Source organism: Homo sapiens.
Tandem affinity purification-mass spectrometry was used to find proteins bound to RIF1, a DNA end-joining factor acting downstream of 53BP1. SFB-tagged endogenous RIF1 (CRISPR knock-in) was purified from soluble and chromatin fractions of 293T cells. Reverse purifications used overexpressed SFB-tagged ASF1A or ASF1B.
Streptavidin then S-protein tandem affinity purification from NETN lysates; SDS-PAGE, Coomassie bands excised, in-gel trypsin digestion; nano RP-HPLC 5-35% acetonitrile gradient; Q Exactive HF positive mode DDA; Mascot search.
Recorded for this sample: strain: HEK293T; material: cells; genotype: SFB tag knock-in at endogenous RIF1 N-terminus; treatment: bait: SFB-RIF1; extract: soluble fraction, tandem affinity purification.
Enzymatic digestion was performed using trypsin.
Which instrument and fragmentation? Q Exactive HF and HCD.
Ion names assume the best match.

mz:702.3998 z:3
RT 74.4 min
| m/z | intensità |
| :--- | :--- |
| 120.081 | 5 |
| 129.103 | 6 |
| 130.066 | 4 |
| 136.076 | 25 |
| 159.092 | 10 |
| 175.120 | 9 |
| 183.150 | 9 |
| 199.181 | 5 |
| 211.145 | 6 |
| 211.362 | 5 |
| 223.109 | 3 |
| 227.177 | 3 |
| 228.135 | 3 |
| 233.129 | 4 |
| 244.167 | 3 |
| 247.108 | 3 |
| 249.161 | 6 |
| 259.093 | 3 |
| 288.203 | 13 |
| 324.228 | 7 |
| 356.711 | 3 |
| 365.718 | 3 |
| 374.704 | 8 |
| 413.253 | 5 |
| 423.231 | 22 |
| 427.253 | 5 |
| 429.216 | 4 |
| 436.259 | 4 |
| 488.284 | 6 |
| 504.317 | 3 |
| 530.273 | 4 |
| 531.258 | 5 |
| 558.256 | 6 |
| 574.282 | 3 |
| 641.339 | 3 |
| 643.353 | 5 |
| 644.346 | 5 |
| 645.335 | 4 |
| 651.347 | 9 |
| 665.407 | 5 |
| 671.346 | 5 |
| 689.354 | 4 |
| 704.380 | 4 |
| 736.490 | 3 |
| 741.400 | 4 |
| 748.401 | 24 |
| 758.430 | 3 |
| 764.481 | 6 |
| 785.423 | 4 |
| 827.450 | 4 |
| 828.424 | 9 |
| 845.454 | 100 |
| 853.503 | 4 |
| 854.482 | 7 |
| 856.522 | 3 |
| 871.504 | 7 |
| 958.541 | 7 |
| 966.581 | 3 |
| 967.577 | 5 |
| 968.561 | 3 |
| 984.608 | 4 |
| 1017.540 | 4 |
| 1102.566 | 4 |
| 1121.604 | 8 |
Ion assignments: y_1 at 175.120 | y_2 at 288.203 | y_4 at 488.284 | y_5 at 651.347 | y_6 at 748.401 | y_6(2+) at 374.704 | y_7 at 845.454 | y_7(2+) at 423.231 | y_8 at 958.541 | y_9 at 1121.604 | b_5 at 645.335 | b_6 at 758.430 | b_7 at 871.504 | b_7(2+) at 436.259 | y_7-H2O at 827.450 | y_7-NH3 at 828.424 | b_4-H2O at 530.273 | b_4-NH3 at 531.258 | b_6-NH3 at 741.400 | b_7-H2O at 853.503 | b_7-NH3 at 854.482 | b_7-H2O(2+) at 427.253 | b_8-H2O at 966.581 | int(PI-CO) at 183.150 | int(IL-CO) at 199.181 | int(PI) at 211.145 | int(IL) at 227.177 | int(PIL) at 324.228 | int(PPYA) at 429.216 | int(PPYAE) at 558.256 | int(PPYAEL) at 671.346 | imm Y at 136.076
Proposed peptide: QYKQPILIYIPPYAELR (confidence 99%)
Modifications: none
Theoretical neutral mass: 2104.1721 Da
Precursor error: +2.6 ppm
Matched intensity: 71%
Precursor neutral mass: 2104.178 Da